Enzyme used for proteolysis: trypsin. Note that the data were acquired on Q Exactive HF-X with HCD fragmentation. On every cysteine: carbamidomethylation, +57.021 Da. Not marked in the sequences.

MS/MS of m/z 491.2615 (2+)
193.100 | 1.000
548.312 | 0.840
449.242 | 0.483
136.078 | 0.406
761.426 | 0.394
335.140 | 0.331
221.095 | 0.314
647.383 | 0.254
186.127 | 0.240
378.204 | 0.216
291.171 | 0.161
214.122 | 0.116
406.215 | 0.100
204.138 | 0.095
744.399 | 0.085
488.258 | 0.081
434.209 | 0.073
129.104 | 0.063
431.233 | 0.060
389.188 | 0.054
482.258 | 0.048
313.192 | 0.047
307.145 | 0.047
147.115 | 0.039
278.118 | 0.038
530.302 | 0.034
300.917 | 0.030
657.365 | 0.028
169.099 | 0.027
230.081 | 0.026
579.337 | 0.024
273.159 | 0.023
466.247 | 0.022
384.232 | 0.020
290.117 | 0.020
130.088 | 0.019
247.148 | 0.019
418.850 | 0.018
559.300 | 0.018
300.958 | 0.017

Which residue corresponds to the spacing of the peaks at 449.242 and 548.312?
The match is valine (V): gap 99.070, residue mass 99.068.

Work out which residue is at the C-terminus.
It is lysine (K).

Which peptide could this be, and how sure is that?
GYNVVASSGK
Match confidence: 0.99

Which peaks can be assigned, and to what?
129.104 y1-18 | 130.088 y1-17 | 136.078 immonium Y | 147.115 y1 | 186.127 y2-18 | 193.100 a2 | 204.138 y2 | 214.122 int. NV | 221.095 b2 | 273.159 y3-18 | 278.118 int. YN | 291.171 y3 | 307.145 a3 | 313.192 int. NVV | 335.140 b3 | 378.204 y4 | 384.232 int. NVVA | 406.215 a4 | 431.233 y5-18 | 434.209 b4 | 449.242 y5 | 482.258 parent-18^2+ | 530.302 y6-18 | 548.312 y6 | 647.383 y7 | 744.399 y8-17 | 761.426 y8

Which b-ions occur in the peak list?
b2, b3 and b4.

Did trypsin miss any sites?
None.